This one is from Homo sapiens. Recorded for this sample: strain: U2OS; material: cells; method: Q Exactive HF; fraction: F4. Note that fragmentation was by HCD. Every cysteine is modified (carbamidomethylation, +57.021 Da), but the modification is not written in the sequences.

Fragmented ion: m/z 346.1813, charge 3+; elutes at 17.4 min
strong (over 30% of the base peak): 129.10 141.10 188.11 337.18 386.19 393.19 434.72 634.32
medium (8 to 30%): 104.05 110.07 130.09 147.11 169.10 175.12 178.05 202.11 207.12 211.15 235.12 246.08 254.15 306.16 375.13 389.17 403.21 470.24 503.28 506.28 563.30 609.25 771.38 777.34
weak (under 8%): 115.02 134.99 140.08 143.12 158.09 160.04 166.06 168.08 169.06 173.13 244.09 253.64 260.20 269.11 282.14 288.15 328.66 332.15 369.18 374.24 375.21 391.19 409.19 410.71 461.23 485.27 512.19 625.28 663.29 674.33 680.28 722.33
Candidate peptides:
* PAPHMENLK (0.99)
Mods: none
Elemental formula: C45H73N13O13S
Mass error: +4.7 ppm
Explained intensity: 57%
Bonds covered: 8 of 8
Species: Homo sapiens
Measured neutral mass: 1035.522 Da
Annotated peaks: {"386.19": "y6++", "434.72": "y7++", "141.10": "a2+", "634.32": "y5+", "129.10": "y1-H2O+", "130.09": "y1-NH3+", "147.11": "y1+", "169.10": "b2+", "389.17": "b7++", "235.12": "internal PH", "771.38": "y6+", "403.21": "b4+", "110.07": "imm. H", "104.05": "imm. M", "503.28": "y4+", "470.24": "y8++", "207.12": "internal PH-CO", "202.11": "b4++", "777.34": "b7+", "609.25": "internal PHMEN", "375.13": "internal MEN", "332.15": "b6++", "374.24": "y3+", "485.27": "y4-H2O+", "461.23": "y8-H2O++", "375.21": "a4+", "512.19": "internal HMEN", "722.33": "internal PHMENL", "260.20": "y2+", "244.09": "internal EN", "663.29": "b6+", "269.11": "internal HM"}